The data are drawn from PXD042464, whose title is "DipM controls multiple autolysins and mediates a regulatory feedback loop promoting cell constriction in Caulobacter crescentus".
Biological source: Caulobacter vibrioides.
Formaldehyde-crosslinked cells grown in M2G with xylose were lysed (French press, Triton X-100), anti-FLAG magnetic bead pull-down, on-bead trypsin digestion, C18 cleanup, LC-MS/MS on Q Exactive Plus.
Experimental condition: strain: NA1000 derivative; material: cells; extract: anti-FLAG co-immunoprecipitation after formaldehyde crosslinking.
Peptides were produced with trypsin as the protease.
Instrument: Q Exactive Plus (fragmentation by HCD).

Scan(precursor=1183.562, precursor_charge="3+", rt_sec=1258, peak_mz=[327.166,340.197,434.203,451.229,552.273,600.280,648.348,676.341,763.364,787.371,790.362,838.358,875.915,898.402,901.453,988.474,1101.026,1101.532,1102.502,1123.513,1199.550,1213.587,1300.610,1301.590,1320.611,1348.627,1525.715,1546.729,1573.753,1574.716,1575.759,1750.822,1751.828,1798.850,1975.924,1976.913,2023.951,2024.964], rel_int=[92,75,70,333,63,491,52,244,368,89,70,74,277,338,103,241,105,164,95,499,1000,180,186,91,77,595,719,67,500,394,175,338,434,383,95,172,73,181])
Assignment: GDDRPQTQPQPQPQPQPQPQTPPSQGGGSGWNR [0.90]
Modifications: none | Elemental formula: C149H226N50O52 | Calculated mass: 3547.6577 Da | Intensity explained: 85% | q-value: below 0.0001 | From protein: Nickel/cobalt transporter regulator (CCNA_02205, A0A0H3C9T6) | Residues: 131-163 | Organism: Caulobacter vibrioides
Marked peaks: 790.362 is y8+ | 1102.502 is y11+ | 1199.550 is y12+ | 600.280 is y12++ | 1300.610 is y13+ | 1525.715 is y15+ | 763.364 is y15++ | 1750.822 is y17+ | 875.915 is y17++ | 1975.924 is y19+ | 988.474 is y19++ | 1101.026 is y21++ | 1213.587 is y23++ | 898.402 is b8+ | 1123.513 is b10+ | 1348.627 is b12+ | 1573.753 is b14+ | 787.371 is b14++ | 1798.850 is b16+ | 2023.951 is b18+ | 327.166 is int PQT | 451.229 is int QPQP | 676.341 is int PQPQPQ | 1101.532 is y21++ isotope | 1751.828 is y17+ isotope | 1976.913 is y19+ isotope